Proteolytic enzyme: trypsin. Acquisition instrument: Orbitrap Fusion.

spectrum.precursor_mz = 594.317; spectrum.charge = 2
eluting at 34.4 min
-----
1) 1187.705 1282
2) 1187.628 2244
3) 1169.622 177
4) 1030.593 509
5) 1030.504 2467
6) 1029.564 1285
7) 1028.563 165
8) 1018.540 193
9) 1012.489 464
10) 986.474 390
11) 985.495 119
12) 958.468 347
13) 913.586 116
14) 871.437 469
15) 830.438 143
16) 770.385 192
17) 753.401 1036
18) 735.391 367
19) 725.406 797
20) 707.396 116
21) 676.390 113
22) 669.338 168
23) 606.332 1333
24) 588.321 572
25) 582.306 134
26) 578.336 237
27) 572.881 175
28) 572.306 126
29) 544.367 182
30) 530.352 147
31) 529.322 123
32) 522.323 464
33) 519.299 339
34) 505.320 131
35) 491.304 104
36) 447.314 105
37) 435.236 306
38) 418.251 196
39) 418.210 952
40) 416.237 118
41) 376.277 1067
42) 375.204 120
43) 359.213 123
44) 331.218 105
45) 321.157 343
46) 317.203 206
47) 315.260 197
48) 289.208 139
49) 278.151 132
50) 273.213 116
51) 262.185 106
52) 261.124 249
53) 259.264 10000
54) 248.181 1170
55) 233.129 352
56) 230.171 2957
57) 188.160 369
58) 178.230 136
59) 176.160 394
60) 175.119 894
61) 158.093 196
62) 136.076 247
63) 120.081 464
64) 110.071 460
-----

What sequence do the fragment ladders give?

With a charge of 2+, the precursor at m/z 594.317 amounts to 1186.619 Da as a neutral molecule.

y ladder as read from the C-terminus, with water plus a proton (19.018) as the base:
y1 175.119: +156.101 = R
y3 435.236: +260.117 = possibly L/I + M(+15.99), or P + Y
y4 582.306: +147.070 = F
y5 669.338: +87.032 = S
y6 770.385: +101.047 = T
y7 871.437: +101.052 = T
The gap from the last y ion to the whole peptide (MH+) is 316.19, which corresponds to S with the terminal +229.16

b ions read from the N-terminal end; the starting point is a proton (1.007):
b1 317.203: +316.196 = S with the terminal +229.16
b2 418.251: +101.048 = T
b3 519.299: +101.048 = T
b4 606.332: +87.033 = S
b5 753.401: +147.069 = F
MH+ - H2O - last b ion: 416.22 = a gap, not read here

Putting the steps together: [TMT6plex]-STTSF(260.117 Da)R. This is not a full sequence.

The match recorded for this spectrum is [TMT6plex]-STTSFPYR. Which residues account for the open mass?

PY accounts for the 260.117 gap (calc. 260.116).
The peptide's calculated mass is 1186.619 Da.

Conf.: 99%
Explained peaks: {"y1": 175.119, "y3": 435.236, "y4": 582.306, "y5": 669.338, "y6": 770.385, "y7": 871.437, "b1": 317.203, "b2": 418.251, "b3": 519.299, "b4": 606.332, "b5": 753.401, "y1-NH3": 158.093, "y2-NH3": 321.157, "y3-NH3": 418.210, "b4-H2O": 588.321, "b5-H2O": 735.391, "a1": 289.208, "a3": 491.304, "a4": 578.336, "a5": 725.406, "prec": 1187.628, "imm. F": 120.081, "imm. Y": 136.076, "cleaved tag": 230.171}